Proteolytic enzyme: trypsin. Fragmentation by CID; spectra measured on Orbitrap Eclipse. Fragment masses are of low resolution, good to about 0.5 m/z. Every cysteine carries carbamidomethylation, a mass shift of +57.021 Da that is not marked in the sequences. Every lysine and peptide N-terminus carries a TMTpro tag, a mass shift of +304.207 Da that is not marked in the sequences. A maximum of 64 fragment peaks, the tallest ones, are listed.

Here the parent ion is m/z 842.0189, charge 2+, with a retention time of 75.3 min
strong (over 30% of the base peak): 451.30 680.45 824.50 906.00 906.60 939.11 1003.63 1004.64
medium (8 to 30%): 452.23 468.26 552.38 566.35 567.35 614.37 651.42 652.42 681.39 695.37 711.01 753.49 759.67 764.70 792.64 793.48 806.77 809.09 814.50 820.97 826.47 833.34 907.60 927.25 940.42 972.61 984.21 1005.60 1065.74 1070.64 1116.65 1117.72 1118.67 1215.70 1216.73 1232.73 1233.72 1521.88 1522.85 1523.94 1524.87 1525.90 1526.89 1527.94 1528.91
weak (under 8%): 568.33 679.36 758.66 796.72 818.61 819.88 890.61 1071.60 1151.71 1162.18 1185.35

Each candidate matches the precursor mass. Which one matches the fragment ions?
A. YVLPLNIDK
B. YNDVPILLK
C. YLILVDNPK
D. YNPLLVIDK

(A)
Looking at matched b and y ions, we get 15 for A, 5 for B, 5 for C and 10 for D.

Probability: 99%
Ion assignments:
451.30	y1+
566.35	y2+
679.36	y3+
793.48	y4+
906.60	y5+
1003.63	y6+
1116.65	y7+
468.26	b1+
567.35	b2+
680.45	b3+
890.61	b5+
1117.72	b7+
1232.73	b8+
1215.70	y8+ or b8-NH3+
452.23	y1+ iso1
568.33	b2+ iso1
681.39	b3+ iso1
907.60	y5+ iso1
1118.67	b7+ iso1